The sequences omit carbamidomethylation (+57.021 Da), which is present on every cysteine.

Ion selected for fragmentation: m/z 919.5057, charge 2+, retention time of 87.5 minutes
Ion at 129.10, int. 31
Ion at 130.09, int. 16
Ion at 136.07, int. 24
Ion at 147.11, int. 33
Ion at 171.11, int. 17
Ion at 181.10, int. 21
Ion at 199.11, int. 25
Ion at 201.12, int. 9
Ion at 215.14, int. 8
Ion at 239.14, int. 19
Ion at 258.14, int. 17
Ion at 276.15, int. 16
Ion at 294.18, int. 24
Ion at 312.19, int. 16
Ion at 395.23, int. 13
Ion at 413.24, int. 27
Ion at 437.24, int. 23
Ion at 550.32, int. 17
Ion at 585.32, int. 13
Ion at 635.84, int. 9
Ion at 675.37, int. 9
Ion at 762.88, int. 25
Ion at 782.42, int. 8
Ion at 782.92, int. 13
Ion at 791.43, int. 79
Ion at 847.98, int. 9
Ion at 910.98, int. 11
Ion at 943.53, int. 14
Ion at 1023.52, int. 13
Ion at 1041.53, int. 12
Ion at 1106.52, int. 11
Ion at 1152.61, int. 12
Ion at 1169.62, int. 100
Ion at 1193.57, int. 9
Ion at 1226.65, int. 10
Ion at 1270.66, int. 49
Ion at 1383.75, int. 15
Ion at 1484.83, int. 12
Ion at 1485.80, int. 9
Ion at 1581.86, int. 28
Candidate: [Acetyl]-TLPTLTPEQRAQALEK
Confidence: 0.99
Mods: acetylation on the N-terminus; Elemental formula: C80H136N22O27; Mass error: +1.3 ppm; Matched intensity: 83%; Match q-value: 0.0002; Neutral mass: 1836.997 Da; Order not shown by the fragments: P3-T4, P7-E8, R10-L14
Annotation:
* 129.10 = y1-H2O
* 130.09 = y1-NH3
* 147.11 = y1
* 171.11 = internal-PT-CO
* 181.10 = internal-PT-H2O
* 199.11 = internal-PT
* 215.14 = internal-TL
* 239.14 = b2-H2O
* 258.14 = y2-H2O
* 276.15 = y2
* 294.18 = internal-LPT-H2O
* 312.19 = internal-LPT
* 413.24 = internal-PTLT
* 437.24 = b4-H2O
* 550.32 = b5-H2O
* 585.32 = y10++
* 635.84 = y11++
* 782.42 = y14-H2O++
* 782.92 = y14-NH3++
* 791.43 = y14++
* 847.98 = y15++
* 910.98 = parent-NH3++
* 943.53 = y8
* 1023.52 = b9
* 1152.61 = y10-NH3
* 1169.62 = y10
* 1270.66 = y11
* 1383.75 = y12
* 1581.86 = y14

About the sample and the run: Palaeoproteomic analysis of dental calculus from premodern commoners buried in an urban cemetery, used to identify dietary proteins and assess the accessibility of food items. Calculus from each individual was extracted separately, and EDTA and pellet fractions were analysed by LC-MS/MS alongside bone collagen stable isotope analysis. The protein sample was treated with trypsin for digestion. Setup: Q Exactive Plus, HCD.